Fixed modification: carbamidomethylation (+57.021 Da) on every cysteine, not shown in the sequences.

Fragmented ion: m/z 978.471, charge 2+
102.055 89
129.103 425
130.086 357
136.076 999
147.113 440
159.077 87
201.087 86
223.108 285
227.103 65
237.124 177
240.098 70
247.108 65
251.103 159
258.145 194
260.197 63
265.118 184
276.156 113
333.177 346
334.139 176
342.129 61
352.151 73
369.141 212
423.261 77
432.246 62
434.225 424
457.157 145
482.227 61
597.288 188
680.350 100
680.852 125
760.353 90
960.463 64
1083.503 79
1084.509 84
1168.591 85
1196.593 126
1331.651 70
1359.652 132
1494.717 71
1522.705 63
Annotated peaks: 147.113: y1 +K; 276.156: y2 +E; 333.177: y3 +G; 434.225: y4 +T; 597.288: y5 +Y; 760.353: y6 +Y; 960.463: y8 +SL; 680.350: y12++; 240.098: b3 +[Gln->pyro-Glu]-QGA; 369.141: b4 +E; 482.227: b5 +I; 1083.503: b11; 1196.593: b12 +L; 1359.652: b13 +Y; 1522.705: b14 +Y; 129.103: y1-H2O; 130.086: y1-NH3; 258.145: y2-H2O; 1168.591: a12; 1331.651: a13; 1494.717: a14; 159.077: TG internal; 201.087: AE internal; 237.124: YT-CO internal; 247.108: YT-H2O internal; 265.118: YT internal; 102.055: imm E; 136.076: imm Y; 680.852: y12++ isotope; 1084.509: b11 isotope
Likeliest peptide: [Gln->pyro-Glu]-QGAEIDGRSVSLYYTGEK (0.99)
Chemical formula: C85H130N22O31
Share of listed intensity explained: 83%
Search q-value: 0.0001
Observed mass: 1954.927 Da
Order not shown by the fragments: Q1-A3, G7-V10

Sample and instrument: The material is from Mus musculus. Conditions of this sample: fraction: SAX fraction pH 3. Protein cleavage by trypsin. Fragmentation mode: HCD.